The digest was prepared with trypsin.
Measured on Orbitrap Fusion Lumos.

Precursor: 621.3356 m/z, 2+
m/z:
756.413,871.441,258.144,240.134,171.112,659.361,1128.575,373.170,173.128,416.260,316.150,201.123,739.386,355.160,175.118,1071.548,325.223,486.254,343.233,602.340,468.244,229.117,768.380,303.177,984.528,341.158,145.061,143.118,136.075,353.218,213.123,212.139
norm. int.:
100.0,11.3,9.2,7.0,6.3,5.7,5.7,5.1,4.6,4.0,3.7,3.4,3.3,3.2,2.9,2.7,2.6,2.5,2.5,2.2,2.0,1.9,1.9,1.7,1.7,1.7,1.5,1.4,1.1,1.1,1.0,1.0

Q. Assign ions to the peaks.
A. a2 at 143.12, internal GS at 145.06, b2 at 171.11, internal SL-CO at 173.13, y1 at 175.12, internal SL at 201.12, internal LD at 229.12, b3-H2O at 240.13, b3 at 258.14, y2 at 303.18, internal SLD at 316.15, internal PGW at 341.16, b4-H2O at 353.22, internal GSLD at 373.17, y3 at 416.26, b5-H2O at 468.24, b5 at 486.25, y4 at 602.34, y5 at 659.36, y6-NH3 at 739.39, y6 at 756.41, y7 at 871.44, y8 at 984.53, y9 at 1071.55, y10 at 1128.58

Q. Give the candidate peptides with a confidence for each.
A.
#1 LGSLDPGWLQR | confident

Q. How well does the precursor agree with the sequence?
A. Calculated m/z 621.3355 implies an error of +0.2 ppm.